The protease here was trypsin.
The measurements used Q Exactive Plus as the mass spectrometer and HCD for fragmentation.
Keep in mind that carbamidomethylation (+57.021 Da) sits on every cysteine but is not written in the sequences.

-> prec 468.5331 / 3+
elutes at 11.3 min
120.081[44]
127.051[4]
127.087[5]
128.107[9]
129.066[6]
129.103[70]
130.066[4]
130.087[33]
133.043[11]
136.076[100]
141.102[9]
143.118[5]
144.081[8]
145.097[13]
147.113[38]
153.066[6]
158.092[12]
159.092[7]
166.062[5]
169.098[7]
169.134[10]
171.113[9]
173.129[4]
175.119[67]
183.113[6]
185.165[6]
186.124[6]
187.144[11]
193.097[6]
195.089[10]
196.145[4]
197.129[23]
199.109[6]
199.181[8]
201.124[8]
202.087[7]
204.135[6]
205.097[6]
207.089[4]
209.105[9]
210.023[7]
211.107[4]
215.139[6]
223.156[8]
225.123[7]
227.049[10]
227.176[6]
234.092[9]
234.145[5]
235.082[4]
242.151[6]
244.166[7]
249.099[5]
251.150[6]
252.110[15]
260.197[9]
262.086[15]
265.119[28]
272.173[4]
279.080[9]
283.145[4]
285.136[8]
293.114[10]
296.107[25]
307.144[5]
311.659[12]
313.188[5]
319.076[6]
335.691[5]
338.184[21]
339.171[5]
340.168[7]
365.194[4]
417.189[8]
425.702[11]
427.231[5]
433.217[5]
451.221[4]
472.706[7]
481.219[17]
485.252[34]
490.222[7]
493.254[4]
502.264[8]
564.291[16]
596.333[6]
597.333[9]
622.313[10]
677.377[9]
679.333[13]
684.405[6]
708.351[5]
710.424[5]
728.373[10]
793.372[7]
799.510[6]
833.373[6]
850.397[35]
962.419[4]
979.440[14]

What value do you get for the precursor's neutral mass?
Neutral mass = 3 × (m/z − 1.00728) = 1402.577 Da.

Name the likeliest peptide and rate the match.
TCYEGNGHFYR 99%

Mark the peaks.
  120.081 immonium F
  133.043 immonium C(cam)
  136.076 immonium Y
  158.092 y(1)-NH3
  175.119 y(1)
  234.092 a(2)
  262.086 b(2)
  311.659 y(4)++
  338.184 y(2)
  340.168 y(5)++
  417.189 y(7)-NH3++
  425.702 y(7)++
  481.219 y(8)-H2O++
  485.252 y(3)
  490.222 y(8)++
  622.313 y(4)
  679.333 y(5)
  793.372 y(6)
  833.373 y(7)-NH3
  850.397 y(7)
  962.419 y(8)-NH3
  979.440 y(8)